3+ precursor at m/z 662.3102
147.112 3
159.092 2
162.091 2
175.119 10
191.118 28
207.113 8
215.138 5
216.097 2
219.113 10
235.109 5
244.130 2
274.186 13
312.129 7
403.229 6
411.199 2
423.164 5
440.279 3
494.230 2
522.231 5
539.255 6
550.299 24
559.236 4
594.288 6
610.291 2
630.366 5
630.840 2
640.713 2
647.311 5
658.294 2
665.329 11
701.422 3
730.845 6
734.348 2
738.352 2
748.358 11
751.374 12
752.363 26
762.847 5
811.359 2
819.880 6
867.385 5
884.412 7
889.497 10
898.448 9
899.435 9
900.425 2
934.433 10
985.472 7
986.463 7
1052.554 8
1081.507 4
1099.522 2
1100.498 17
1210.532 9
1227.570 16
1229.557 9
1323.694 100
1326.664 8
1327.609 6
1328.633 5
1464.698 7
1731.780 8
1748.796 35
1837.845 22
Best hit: FAQSSHVQNSFSN[Deamidated]FEVR
Certainty: tentative
Alternatives: FAQSSHVQN[Deamidated]SFSNFEVR, doubtful
The site of the modification is ambiguous.
Species: Sordaria macrospora
Identified fragments for the first candidate:
y15-H2O	1748.796
a2	191.118
y6	752.363
y4	550.299
y16	1837.845
y9	1100.498
y2	274.186
y5	665.329
b2	219.113
y1	175.119
y10-H2O	1210.532
y7	899.435
internal SF-CO	207.113
y8	986.463
y12	1464.698
internal SSH	312.129
y11	1327.609
y14++	819.880
y3	403.229
internal SF	235.109
y5-H2O	647.311
internal QS	216.097
y14-NH3++	811.359
internal SSHV	411.199
y6-H2O	734.348
b6	658.294

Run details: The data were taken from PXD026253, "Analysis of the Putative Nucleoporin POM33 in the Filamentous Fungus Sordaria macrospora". The specimen is from Sordaria macrospora. Digestion was done with trypsin. MS instrument: Q Exactive HF. Peaks come from MaxQuant's processed lists, in which most multiply charged fragments are given as 1+.